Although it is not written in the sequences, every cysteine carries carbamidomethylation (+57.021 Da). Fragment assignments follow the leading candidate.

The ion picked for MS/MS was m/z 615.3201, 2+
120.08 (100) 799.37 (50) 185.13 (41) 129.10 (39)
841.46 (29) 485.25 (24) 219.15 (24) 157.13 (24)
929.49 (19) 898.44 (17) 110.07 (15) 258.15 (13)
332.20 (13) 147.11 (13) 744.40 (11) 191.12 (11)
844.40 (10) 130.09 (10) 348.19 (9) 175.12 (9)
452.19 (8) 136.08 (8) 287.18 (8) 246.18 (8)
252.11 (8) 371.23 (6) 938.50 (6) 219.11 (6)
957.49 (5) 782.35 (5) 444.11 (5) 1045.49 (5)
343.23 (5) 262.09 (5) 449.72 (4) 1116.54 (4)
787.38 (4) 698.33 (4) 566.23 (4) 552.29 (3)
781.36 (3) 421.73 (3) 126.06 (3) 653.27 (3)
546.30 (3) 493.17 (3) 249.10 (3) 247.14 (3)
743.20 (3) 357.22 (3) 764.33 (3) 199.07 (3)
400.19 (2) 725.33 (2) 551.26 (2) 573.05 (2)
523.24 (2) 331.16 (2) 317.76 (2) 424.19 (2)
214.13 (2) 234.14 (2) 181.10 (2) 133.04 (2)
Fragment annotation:
147.11: y1
234.14: y2
348.19: y3
485.25: y4
799.37: y7
400.19: y7^2
898.44: y8
449.72: y8^2
1045.49: y9
1116.54: y10
185.13: b2
332.20: b3
129.10: y1-18
130.09: y1-17
331.16: y3-17
725.33: y6-17
781.36: y7-18
782.35: y7-17
157.13: a2
191.12: int(AF-28)
219.11: int(AF)
219.15: int(FV-28)
247.14: int(FV)
252.11: int(HN)
452.19: int(GQEH)
110.07: H immonium
120.08: F immonium
Sequence: IAFVGQEHNSK, 0.99
Modifications: none
Elemental formula: C54H84N16O17
Error: +4.6 ppm
Matched intensity: 68%
Cleavages seen: 8 of 10
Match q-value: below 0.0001

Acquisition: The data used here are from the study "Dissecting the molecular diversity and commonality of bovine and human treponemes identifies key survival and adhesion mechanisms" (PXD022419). The sample: material: cell pellet. The peptides come from proteins digested with trypsin. Instrument = Q Exactive.